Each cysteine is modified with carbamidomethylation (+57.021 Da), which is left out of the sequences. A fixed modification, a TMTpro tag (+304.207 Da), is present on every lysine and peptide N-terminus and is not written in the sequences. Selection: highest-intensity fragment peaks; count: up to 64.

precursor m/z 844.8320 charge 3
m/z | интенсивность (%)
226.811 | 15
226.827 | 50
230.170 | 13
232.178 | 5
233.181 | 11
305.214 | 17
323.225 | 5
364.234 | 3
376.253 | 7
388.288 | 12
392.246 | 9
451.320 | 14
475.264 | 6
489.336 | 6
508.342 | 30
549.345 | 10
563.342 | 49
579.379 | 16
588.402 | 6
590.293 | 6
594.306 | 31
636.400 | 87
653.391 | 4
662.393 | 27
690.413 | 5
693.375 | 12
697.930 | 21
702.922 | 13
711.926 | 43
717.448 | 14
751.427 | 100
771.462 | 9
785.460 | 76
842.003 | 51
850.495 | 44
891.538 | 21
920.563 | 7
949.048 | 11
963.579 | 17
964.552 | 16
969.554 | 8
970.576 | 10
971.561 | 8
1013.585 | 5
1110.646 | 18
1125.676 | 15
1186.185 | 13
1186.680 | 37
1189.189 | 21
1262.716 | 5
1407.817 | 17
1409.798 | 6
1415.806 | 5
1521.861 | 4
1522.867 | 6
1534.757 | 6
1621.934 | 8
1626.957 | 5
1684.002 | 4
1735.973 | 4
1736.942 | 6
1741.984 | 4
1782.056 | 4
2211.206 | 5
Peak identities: 451.320 is y1, 508.342 is y2, 579.379 is y3, 636.400 is y4, 751.427 is y5, 850.495 is y6, 963.579 is y7, 1110.646 is y8, 1407.817 is y11, 920.563 is y12++, 392.246 is b1, 594.306 is b3, 693.375 is b4, 1125.676 is b5, 563.342 is b5++, 662.393 is b7++, 711.926 is b8++, 785.460 is b9++, 842.003 is b10++, 1782.056 is b11, 891.538 is b11++, 949.048 is b12++, 653.391 is b7-H2O++, 702.922 is b8-H2O++, 305.214 is tag ion
Call: SSDVKPTVFLVDGAGK [99%]
Mods: only the fixed ones
Matched intensity: 65%
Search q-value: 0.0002
Protein: DNA-directed RNA polymerase subunit beta' (rpoC, Q6MJ10)
Protein's organism: Bdellovibrio bacteriovorus
Neutral mass: 2531.474 Da
Stretches of unproven order: S2-D3, P6-T7

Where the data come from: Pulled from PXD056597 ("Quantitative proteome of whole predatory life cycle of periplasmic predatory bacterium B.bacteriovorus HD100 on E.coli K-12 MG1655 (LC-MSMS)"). The material is from Bdellovibrio bacteriovorus HD100. Experimental condition: strain: HD100 and K-12 MG1655; material: cell pellet; genotype: wild type; medium: Ca/HEPES buffer. Proteolysis was carried out with trypsin. The peptides were measured on Orbitrap Fusion Lumos.